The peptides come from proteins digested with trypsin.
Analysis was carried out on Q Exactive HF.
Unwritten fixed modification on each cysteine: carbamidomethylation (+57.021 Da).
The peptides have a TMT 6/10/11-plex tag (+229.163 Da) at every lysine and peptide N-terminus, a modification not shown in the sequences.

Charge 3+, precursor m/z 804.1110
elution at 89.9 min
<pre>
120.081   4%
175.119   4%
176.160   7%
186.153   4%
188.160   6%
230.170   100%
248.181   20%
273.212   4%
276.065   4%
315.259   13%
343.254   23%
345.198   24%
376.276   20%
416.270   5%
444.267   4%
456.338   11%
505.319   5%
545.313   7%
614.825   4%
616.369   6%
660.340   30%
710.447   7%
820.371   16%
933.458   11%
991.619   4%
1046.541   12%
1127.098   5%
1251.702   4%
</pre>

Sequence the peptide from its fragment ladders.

The precursor at m/z 804.1110 with charge 3+ has a neutral mass of 2409.311 Da.

y ladder as read from the C-terminus, with water plus a proton (19.018) as the base:
y1 376.276: +357.258 = K(+229.16)
y2 505.319: +129.043 = E
y4 991.619: +486.300 = a gap that fits E + K(+229.16) (order open)
y6 1251.702: +260.083 = a gap that fits E + M (order open)
Last y -> MH+ (whole peptide): 1158.62 = a stretch of undetermined residues

Series: b; read from: N-terminus; start: a proton (1.007):
b1 345.198: +344.191 = D with the terminal +229.16
b2 444.267: +99.069 = V
b3 545.313: +101.046 = T
b4 660.340: +115.027 = D
b5 820.371: +160.031 = C(+57.02)
b6 933.458: +113.087 = L/I
b7 1046.541: +113.083 = L/I

Joining the ladders at b 1046.541 and y 1251.702: 113.08 = L/I

Putting the steps together: DVTDCLLL(260.083 Da)(486.300 Da)EK. This is not a full sequence. I and L are not distinguished.

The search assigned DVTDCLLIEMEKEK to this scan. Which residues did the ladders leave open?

260.083 = EM (calculated 260.083)
486.300 = EK[+229.1629] (calculated 486.300)
Whole peptide: calculated 2409.310 Da, measured 2409.311.

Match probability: 0.99
Peaks accounted for:
230.170 → intact tag
345.198 → b1
376.276 → y1
416.270 → a2
444.267 → b2
505.319 → y2
545.313 → b3
660.340 → b4
820.371 → b5
933.458 → b6
991.619 → y4
1046.541 → b7
1251.702 → y6